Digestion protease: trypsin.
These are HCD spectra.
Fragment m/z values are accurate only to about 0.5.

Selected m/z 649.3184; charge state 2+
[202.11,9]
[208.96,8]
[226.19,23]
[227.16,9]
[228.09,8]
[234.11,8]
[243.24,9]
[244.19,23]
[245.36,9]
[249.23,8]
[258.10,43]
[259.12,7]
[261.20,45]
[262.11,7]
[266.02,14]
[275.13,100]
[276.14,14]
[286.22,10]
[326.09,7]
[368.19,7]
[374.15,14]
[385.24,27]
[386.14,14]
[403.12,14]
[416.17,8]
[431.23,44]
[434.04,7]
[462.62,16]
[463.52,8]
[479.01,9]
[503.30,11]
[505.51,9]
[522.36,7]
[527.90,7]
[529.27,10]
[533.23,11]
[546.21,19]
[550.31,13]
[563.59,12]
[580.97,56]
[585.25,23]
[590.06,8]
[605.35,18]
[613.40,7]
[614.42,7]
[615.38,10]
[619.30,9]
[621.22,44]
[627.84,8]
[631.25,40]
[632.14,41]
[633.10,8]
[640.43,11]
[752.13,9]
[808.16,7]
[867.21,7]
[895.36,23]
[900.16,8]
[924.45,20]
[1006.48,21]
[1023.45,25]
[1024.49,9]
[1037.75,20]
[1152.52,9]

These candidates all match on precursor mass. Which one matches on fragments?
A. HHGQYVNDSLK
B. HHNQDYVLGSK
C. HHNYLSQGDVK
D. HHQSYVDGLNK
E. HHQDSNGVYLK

D. In terms of matched b and y ions, the counts are 4 for A, 7 for B, 7 for C, 16 for D and 7 for E.

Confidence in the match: 0.99
Fragment assignments:
261.20  y2+ +NK
374.15  y3+ +L
431.23  y4+ +G
546.21  y5+ +D
895.36  y8+ +SYV
1023.45  y9+ +Q
580.97  y10++ +H
275.13  b2+ +HH
403.12  b3+ +Q
867.21  b7+
924.45  b8+ +G
462.62  b8++
529.27  y5-NH3+
1006.48  y9-NH3+
640.43  precursor-H2O++
1024.49  y9+ 13C